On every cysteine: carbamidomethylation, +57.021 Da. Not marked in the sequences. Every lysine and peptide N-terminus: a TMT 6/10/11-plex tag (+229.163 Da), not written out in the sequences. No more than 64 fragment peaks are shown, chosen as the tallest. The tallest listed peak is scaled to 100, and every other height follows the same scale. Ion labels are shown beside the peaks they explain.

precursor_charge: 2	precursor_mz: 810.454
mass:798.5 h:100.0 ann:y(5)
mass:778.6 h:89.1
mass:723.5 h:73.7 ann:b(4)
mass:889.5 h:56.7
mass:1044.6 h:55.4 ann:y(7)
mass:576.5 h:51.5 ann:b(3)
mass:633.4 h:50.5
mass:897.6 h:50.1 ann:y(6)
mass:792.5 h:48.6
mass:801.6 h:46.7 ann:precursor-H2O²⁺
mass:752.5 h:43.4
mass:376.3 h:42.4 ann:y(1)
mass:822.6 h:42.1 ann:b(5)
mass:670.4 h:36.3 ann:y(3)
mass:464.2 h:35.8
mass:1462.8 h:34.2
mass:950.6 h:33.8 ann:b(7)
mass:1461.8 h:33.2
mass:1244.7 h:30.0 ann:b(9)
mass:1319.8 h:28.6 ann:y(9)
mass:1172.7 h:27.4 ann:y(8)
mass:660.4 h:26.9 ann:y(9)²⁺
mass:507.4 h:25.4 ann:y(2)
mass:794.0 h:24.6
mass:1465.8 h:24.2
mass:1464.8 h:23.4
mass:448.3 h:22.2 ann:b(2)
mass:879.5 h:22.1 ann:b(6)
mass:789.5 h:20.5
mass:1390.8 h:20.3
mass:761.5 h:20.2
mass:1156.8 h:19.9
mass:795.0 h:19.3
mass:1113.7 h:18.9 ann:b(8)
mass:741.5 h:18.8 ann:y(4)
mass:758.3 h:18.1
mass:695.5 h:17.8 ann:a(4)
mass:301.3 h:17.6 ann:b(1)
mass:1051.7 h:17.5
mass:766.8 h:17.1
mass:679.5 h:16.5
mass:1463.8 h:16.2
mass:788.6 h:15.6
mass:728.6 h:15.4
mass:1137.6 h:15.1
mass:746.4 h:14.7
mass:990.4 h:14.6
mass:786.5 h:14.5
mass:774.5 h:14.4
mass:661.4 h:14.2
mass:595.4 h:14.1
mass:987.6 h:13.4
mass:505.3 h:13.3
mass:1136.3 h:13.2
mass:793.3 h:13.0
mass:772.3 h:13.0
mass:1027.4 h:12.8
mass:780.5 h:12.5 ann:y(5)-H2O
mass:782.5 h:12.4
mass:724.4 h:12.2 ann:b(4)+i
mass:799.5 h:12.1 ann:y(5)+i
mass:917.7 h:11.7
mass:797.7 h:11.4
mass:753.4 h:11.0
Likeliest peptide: AFQFVGAYMK
Certainty: 0.99
Alternative assignments: none
Mods: only the fixed ones | Formula: C72[13C]8H120N14[15N]2O17S | Theoretical neutral mass: 1618.8947 Da | Matched intensity: 48% | Bonds covered: 9 of 9 | Protein match: Peroxisomal acyl-coenzyme A oxidase 1 (ACOX1, Q15067) | Protein positions: 340-349 | Protein's organism: Homo sapiens | Observed mass: 1618.893 Da

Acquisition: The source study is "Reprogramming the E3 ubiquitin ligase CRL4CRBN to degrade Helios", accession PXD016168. The sample was taken from Homo sapiens. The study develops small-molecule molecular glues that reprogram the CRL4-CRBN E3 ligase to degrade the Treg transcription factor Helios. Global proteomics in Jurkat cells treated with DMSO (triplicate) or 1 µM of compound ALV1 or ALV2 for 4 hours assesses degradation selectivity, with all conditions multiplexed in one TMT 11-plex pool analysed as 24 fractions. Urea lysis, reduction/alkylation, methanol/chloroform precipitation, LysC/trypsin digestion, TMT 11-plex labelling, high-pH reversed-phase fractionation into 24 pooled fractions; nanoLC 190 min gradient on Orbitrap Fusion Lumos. Sample details: run type: fraction series; strain: Jurkat; material: cells; health: T-cell acute lymphoblastic leukemia cell line; time: 4 hours; tmt channels: vehicle (DMSO) x3, ALV1 1 µM, ALV2 1 µM; fraction: 16. For digestion, trypsin was used. Note that the data were acquired on Orbitrap Fusion Lumos with CID fragmentation. MS2 resolution: low (0.5 m/z tolerance).